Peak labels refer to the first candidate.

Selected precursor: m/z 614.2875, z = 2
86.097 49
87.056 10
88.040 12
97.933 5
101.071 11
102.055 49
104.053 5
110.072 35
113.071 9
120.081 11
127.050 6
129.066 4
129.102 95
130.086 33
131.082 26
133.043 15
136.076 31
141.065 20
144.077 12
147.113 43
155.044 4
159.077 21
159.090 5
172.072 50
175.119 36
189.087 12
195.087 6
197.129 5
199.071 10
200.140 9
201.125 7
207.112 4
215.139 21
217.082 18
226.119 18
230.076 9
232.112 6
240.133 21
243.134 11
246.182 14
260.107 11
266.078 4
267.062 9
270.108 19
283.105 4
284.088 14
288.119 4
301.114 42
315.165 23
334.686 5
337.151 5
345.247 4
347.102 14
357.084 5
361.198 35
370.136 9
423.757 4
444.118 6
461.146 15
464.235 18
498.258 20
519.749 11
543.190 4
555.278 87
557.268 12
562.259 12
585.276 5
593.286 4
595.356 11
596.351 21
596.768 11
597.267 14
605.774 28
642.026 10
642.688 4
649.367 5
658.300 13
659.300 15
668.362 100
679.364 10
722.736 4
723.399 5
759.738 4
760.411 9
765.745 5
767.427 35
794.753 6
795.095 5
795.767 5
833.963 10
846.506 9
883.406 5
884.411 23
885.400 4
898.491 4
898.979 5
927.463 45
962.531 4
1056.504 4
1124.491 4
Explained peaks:
y1: 175.119
y2: 361.198
y3: 498.258
y4: 555.278
y5: 668.362
y5^2: 334.686
y6: 767.427
y7: 927.463
y7^2: 464.235
y8: 1056.504
y9^2: 557.268
b2: 172.072
b3: 301.114
b4: 461.146
y8-H2O^2: 519.749
b2-NH3: 155.044
b3-H2O: 283.105
b3-NH3: 284.088
b4-NH3: 444.118
b5-NH3: 543.190
a1: 87.056
a2: 144.077
precursor-NH3^2: 605.774
internal GH: 195.087
internal C(+57.02)V-CO: 232.112
internal C(+57.02)V: 260.107
internal GEC(+57.02): 347.102
imm(L/I): 86.097
imm(E): 102.055
imm(H): 110.072
imm(C(cam)): 133.043
imm(W): 159.090
Peptide call: NGEC(+57.02)VLGHWR
Confidence in the match: very high
PTMs: carbamidomethylation on C4
Chemical formula: C52H78N18O15S
Calculated monoisotopic mass: 1226.5615 Da
Bonds covered: 9 of 9
Organism: Nematostella vectensis
Observed mass: 1226.560 Da

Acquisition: The sample comes from Nematostella vectensis. The peptides result from digestion with trypsin. Recorded with HCD fragmentation (instrument: Q Exactive).